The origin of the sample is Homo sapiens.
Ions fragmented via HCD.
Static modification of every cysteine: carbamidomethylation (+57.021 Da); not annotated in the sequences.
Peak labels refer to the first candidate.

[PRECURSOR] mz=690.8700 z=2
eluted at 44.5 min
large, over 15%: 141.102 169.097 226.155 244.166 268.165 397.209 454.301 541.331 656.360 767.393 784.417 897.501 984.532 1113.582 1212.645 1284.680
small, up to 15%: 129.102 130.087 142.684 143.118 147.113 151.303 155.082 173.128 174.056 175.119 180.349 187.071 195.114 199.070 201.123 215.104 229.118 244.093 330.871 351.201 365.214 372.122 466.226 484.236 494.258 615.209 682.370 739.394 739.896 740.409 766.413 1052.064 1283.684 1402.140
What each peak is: 147.113 = y1, 244.166 = y2, 454.301 = y4, 541.331 = y5, 656.360 = y6, 784.417 = y7, 897.501 = y8, 984.532 = y9, 1113.582 = y10, 1212.645 = y11, 1283.684 = y12, 169.097 = b2, 268.165 = b3, 397.209 = b4, 484.236 = b5, 129.102 = y1-H2O, 130.087 = y1-NH3, 226.155 = y2-H2O, 766.413 = y7-H2O, 767.393 = y7-NH3, 466.226 = b5-H2O, 141.102 = a2, 173.128 = int. SI-CO, 201.123 = int. SI, 229.118 = int. VE, 244.093 = int. QD
Interpretation: PAVESIQDSPLPK
Chance of being right: 99%
Also possible: none
Modified residues: none
Chemical formula: C61H101N15O21
Backbone bonds with an ion: 11 of 12
Measured neutral mass: 1379.725 Da